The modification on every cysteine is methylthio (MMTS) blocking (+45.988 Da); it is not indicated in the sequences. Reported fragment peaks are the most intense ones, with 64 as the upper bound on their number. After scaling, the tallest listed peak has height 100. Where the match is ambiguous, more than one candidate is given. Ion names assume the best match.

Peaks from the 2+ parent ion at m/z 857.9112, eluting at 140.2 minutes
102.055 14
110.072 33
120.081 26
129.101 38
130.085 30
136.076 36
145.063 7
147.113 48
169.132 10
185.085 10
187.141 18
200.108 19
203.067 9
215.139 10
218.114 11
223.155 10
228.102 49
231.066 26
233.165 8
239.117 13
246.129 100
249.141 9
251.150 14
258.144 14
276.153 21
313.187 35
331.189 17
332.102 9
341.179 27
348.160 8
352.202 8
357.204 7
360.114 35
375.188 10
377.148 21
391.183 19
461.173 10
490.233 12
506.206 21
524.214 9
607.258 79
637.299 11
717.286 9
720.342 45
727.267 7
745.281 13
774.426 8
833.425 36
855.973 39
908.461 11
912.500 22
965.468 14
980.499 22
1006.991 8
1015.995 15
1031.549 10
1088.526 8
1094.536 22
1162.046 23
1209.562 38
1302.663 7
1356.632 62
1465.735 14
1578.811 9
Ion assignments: 147.113 -> y1, 276.153 -> y2, 391.183 -> y3, 506.206 -> y4, 607.258 -> y5, 720.342 -> y6, 833.425 -> y7, 980.499 -> y8, 1094.536 -> y9, 1209.562 -> y10, 1356.632 -> y11, 145.063 -> b2, 129.101 -> y1-H2O, 130.085 -> y1-NH3, 258.144 -> y2-H2O, 341.179 -> b4-H2O, 218.114 -> a3, 215.139 -> int. TI, 377.148 -> int. FDN, 490.233 -> int. IFDN, 524.214 -> int. FDNF, 102.055 -> imm. E, 120.081 -> imm. F
First choice: SGTIFDNFLITDDEK 0.99
PTMs: none
Chemical formula: C76H115N17O28
Mass error: -1.1 ppm
Share of listed intensity explained: 46%
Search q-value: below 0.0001
Residues the ladder does not order: S1-G2, T3-I4

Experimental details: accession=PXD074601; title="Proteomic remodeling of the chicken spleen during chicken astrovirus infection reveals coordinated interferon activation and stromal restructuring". Species of origin: Gallus gallus. Spleen homogenized in SDS buffer, FASP digestion with trypsin/LysC after TCEP reduction and MMTS alkylation; nanoAcquity UPLC RP-18 160 min gradient, Q Exactive, data-dependent top-12 MS/MS, label-free quantification. The protease here was trypsin. MS instrument: Q Exactive.